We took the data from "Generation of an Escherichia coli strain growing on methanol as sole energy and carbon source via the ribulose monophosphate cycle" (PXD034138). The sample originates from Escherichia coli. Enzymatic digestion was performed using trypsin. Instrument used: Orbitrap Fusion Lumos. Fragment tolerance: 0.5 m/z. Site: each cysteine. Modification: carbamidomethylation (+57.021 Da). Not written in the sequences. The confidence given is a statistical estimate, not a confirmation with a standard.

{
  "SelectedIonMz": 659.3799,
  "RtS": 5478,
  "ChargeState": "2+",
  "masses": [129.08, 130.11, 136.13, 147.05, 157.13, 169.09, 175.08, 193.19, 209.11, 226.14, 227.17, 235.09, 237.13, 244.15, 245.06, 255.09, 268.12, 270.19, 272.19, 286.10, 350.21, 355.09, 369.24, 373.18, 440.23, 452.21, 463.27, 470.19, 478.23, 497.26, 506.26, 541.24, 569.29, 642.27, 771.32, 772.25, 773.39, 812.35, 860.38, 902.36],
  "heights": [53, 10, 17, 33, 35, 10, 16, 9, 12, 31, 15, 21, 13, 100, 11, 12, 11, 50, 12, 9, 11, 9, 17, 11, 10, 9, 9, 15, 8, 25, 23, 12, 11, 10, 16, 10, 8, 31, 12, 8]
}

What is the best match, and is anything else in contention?
[+43.0058]-LLVHPSTSPVPK
Reliability: 0.90

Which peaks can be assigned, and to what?
a1 129.08
y1 147.05
b1 157.13
y2-H2O 226.14
y2 244.15
b2 270.19
b3 369.24
y4 440.23
a4 478.23
b4 506.26
y8 812.35
b8-H2O 860.38

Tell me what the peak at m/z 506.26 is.
m/z 506.26 is identified as b4, representing the first 4 residues (LLVH), charge 1+.

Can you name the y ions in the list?
y1, y2, y4 and y8.